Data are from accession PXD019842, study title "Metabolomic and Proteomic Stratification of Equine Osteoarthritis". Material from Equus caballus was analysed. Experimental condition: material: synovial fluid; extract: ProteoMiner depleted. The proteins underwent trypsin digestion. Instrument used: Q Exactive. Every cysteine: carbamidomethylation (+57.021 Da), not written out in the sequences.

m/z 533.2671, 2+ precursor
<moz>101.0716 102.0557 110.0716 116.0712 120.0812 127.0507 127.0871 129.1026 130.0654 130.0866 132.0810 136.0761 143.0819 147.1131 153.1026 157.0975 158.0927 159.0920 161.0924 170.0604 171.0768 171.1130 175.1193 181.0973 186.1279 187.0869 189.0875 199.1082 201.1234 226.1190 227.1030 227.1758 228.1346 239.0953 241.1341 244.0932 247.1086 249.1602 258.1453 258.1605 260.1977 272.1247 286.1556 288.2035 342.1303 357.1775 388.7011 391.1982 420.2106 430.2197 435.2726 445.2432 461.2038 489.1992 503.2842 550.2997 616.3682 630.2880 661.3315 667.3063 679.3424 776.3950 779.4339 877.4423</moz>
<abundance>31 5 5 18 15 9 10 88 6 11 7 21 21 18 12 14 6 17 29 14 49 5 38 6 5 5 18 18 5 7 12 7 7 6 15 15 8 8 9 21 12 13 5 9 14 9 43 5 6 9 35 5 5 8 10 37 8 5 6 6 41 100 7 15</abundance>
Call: TSTPEDFIR [99%]
Mass error: +5.4 ppm
Explained intensity: 51%
Taxon: Equus caballus
Neutral mass: 1064.520 Da
Fragment annotation:
102.0557,immonium E
120.0812,immonium F
158.0927,y(1)-17
161.0924,a(2)
171.0768,b(2)-18
171.1130,int TP-28
175.1193,y(1)
181.0973,int TP-18
189.0875,b(2)
199.1082,int TP
227.1030,int PE
272.1247,b(3)-18
288.2035,y(2)
342.1303,int PED
388.7011,y(6)^2
430.2197,y(7)-18^2
435.2726,y(3)
489.1992,int PEDF
550.2997,y(4)
661.3315,y(5)-18
679.3424,y(5)
776.3950,y(6)
877.4423,y(7)